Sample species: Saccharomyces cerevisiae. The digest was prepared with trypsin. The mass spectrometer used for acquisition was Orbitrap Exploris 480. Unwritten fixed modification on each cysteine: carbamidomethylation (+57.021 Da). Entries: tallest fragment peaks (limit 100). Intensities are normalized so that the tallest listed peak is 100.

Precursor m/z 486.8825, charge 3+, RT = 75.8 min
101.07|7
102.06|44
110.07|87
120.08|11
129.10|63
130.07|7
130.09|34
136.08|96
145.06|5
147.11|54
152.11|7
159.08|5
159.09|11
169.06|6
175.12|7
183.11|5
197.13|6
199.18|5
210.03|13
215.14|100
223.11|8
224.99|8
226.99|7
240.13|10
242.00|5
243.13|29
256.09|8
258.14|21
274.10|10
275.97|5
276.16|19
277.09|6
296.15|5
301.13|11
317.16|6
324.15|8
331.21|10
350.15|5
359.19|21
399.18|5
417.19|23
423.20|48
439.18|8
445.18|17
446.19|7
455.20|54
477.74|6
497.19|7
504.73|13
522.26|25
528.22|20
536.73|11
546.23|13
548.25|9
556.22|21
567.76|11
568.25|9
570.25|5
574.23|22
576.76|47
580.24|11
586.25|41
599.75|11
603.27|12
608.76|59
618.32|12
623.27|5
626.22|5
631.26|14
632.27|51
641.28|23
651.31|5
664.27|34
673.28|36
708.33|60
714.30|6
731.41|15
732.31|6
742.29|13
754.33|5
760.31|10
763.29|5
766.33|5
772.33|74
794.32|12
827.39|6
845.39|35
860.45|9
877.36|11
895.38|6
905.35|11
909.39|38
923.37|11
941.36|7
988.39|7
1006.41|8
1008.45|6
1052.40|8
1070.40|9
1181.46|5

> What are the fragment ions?
215.14 -> a2, 136.08 -> imm(Y), 110.07 -> imm(H), 772.33 -> y5, 129.10 -> y1-H2O, 708.33 -> y5-CH4SO, 608.76 -> y9^2+, 455.20 -> y6^2+, 147.11 -> y1, 576.76 -> y9-CH4SO^2+, 102.06 -> imm(E), 586.25 -> y4, 909.39 -> y6, 673.28 -> y10^2+, 845.39 -> y6-CH4SO, 130.09 -> y1-NH3, 664.27 -> y10-H2O^2+, 243.13 -> b2, 522.26 -> y4-CH4SO, 641.28 -> y10-CH4SO^2+, 359.19 -> y3-CH4SO, 258.14 -> y2-H2O, 528.22 -> y7-NH3^2+, 276.16 -> y2, 445.18 -> internal GSYH, 504.73 -> y7-CH4SO^2+, 159.09 -> imm(W), 536.73 -> y7^2+, 301.13 -> internal YH, 580.24 -> y8^2+, 599.75 -> y9-H2O^2+, 274.10 -> internal EGS, 548.25 -> y8-CH4SO^2+, 568.25 -> y4-H2O, 324.15 -> internal HW, 256.09 -> internal EGS-H2O, 497.19 -> internal WYM(+15.99), 130.07 -> y2-NH3^2+, 446.19 -> y6-H2O^2+, 277.09 -> internal M(+15.99)E, 296.15 -> internal HW-CO, 145.06 -> internal GS, 626.22 -> internal WYM(+15.99)E, 350.15 -> internal WY

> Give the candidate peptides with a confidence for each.
* LEGSYHWYM(+15.99)EK - 99%

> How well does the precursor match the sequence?
Compared with the calculated m/z (486.8835), the error amounts to -2.0 ppm.

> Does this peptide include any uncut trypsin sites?
None present.

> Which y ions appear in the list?
y1, y2, y4, y5, y6, y7, y8, y9 and y10.